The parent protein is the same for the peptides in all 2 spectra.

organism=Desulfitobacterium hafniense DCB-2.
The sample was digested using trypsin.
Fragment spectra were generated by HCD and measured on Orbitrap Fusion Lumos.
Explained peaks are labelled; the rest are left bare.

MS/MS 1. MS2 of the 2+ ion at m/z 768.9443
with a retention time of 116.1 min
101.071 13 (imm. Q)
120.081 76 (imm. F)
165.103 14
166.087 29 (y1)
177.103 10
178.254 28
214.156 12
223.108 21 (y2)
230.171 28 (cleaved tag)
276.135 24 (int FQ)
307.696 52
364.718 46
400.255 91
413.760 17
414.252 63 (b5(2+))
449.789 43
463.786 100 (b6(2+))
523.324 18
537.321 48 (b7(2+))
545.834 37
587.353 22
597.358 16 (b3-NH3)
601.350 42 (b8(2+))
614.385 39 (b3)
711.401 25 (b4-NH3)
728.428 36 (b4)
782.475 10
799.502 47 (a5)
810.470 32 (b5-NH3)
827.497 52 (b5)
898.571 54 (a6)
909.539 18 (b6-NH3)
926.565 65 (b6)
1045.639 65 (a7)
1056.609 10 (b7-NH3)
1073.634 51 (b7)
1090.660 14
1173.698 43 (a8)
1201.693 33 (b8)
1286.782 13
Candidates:
1. [TMT6plex]-RLDNVVFQLGF | almost certain, 99%

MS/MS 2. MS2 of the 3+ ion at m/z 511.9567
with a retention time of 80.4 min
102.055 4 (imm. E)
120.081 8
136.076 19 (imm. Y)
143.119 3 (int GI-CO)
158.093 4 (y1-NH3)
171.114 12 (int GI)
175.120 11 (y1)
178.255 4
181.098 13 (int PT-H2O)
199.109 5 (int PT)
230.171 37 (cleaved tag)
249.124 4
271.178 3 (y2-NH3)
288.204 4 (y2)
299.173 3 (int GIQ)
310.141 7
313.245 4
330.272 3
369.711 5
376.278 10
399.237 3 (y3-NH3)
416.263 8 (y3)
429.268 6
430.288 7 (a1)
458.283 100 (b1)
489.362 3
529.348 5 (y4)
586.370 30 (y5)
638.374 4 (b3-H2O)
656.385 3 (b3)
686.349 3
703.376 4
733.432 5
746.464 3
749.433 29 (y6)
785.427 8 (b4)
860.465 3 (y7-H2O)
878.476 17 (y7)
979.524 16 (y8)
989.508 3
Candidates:
1. [TMT6plex]-K[Succinyl]PTEYGIQLR | highly likely, 90%

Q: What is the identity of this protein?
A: Small ribosomal subunit protein uS4 (rpsD, B8G1Z3).

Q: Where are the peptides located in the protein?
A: KPTEYGIQLR (50-59), RLDNVVFQLGF (100-110).

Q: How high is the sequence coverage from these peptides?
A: 10%, that is 21 of 208 residues.